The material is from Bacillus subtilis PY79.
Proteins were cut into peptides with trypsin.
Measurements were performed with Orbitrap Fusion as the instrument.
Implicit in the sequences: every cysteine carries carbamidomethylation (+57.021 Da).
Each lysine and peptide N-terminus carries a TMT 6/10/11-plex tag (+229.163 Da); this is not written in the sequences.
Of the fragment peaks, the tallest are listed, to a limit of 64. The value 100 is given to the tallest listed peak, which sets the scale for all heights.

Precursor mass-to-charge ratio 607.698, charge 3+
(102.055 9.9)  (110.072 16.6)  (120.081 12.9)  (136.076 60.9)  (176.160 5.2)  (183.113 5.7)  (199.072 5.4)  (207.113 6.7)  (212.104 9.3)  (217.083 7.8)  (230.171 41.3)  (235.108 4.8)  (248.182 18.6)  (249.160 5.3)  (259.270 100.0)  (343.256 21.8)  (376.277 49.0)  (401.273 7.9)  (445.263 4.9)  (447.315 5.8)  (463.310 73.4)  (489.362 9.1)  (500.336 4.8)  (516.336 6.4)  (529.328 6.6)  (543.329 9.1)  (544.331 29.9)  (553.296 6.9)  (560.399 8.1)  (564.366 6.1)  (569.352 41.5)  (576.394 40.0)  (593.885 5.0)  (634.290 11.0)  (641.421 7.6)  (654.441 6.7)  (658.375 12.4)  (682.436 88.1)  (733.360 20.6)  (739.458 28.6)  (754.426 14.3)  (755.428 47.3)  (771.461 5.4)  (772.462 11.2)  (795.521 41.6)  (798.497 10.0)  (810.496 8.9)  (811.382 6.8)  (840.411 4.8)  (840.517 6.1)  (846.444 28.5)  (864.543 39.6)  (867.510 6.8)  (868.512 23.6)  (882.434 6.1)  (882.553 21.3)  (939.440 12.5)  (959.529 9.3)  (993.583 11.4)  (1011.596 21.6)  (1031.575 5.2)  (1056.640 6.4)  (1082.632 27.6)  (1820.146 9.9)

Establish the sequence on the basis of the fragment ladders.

Precursor at m/z 607.698 and 3+, hence neutral mass 1820.072 Da.

y fragments, read from the C-terminus, starting with one water and one proton (19.018):
y1 376.277: +357.259 = K(+229.16)
y2 463.310: +87.033 = S
y3 576.394: +113.084 = L/I
y4 739.458: +163.064 = Y
y5 810.496: +71.038 = A
The gap from the last y ion to the whole peptide (MH+) is 1010.58, which corresponds to residues not identified by this step

b series read N-terminus first; origin at a proton (1.007):
b1 343.256: +342.249 = L/I with the terminal +229.16
b3 569.352: +226.096 = a gap that fits E + P (order open)
b4 682.436: +113.084 = L/I
b5 795.521: +113.085 = L/I
b6 882.553: +87.032 = S
b7 1011.596: +129.043 = E
b8 1082.632: +71.036 = A

Putting the steps together: L<gap 226.096>LLSEAYLSK. This is not a full sequence. I and L are not distinguished.

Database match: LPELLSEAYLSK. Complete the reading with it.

The gap of 226.096 is PE, calculated 226.095.
The whole peptide comes to 1820.070 Da, against 1820.072 measured.

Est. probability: 99%
Peak labels: y1 = 376.277, y2 = 463.310, y3 = 576.394, y4 = 739.458, y5 = 810.496, b1 = 343.256, b3 = 569.352, b4 = 682.436, b5 = 795.521, b6 = 882.553, b7 = 1011.596, b8 = 1082.632, b6-18 = 864.543, b7-18 = 993.583, a4 = 654.441, SE-18 internal = 199.072, AY-28 internal = 207.113, SE internal = 217.083, AY internal = 235.108, imm(E) = 102.055, imm(Y) = 136.076, cleaved tag = 230.171